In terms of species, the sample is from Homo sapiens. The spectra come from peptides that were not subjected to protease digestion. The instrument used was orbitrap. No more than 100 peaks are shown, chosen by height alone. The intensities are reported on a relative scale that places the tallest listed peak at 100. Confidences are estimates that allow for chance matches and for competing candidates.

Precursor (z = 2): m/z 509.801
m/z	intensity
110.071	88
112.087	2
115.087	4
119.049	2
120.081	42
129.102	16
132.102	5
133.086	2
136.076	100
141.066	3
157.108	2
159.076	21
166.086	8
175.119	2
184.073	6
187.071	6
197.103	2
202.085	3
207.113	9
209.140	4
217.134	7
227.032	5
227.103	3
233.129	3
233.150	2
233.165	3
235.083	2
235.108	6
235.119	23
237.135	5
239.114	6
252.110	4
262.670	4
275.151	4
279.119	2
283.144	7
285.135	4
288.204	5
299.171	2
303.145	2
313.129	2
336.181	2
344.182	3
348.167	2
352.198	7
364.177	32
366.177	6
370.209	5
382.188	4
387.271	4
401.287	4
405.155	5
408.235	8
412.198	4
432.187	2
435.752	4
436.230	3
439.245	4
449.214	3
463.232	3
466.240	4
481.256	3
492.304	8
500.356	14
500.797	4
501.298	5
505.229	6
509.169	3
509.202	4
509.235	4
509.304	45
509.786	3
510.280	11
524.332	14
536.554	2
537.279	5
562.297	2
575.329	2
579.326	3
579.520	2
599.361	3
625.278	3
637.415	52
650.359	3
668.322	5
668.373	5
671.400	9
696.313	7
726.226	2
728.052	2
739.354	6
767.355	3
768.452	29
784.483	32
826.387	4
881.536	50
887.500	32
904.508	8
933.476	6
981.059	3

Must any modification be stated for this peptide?
None to report.

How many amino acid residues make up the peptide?
8 residues long.

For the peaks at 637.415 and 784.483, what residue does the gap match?
The two peaks differ by 147.068; this matches phenylalanine (F), residue mass 147.068.

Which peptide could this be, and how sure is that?
#1 HPFHVIRI, very high

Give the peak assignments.
132.102 y1; 288.204 y2; 401.287 y3; 500.356 y4; 637.415 y5; 784.483 y6; 881.536 y7; 235.119 b2; 382.188 b3; 887.500 b7; 364.177 b3-H2O; 500.797 precursor-H2O²⁺; 209.140 internal HV-CO; 237.135 internal HV; 285.135 internal FH; 481.256 internal PFHV; 110.071 immonium H; 112.087 immonium R-NH3; 120.081 immonium F